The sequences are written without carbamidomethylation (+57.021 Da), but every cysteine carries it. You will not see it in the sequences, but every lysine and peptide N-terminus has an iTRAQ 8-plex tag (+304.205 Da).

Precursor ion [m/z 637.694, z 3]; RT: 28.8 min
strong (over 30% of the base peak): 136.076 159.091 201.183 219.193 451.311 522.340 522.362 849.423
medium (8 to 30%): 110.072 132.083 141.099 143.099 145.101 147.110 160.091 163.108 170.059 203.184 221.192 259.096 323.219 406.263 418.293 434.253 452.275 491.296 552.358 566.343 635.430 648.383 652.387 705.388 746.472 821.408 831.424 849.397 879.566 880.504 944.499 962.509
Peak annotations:
159.091 → imm W
406.263 → a1+
434.253 → b1+
451.311 → y1+
522.362 → y2+
566.343 → y7-H2O++
635.430 → y3+
746.472 → y4-NH3+
831.424 → b6-H2O+
849.423 → b6+
944.499 → b7-H2O+
962.509 → b7+
First choice: Q[+0.9840]GVDGSIWQLAK - firm, 99%
Modifications: deamidation on Q1 | Monoisotopic mass: 1910.0723 Da | Intensity explained: 39% | Backbone bonds with an ion: 6 of 11 | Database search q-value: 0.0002 | Residues whose order the peaks leave open: G2-S6, W8-Q9

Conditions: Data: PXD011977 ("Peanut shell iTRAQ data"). The origin of the sample is Arachis hypogaea. Digested with trypsin. Data were collected on TripleTOF 5600.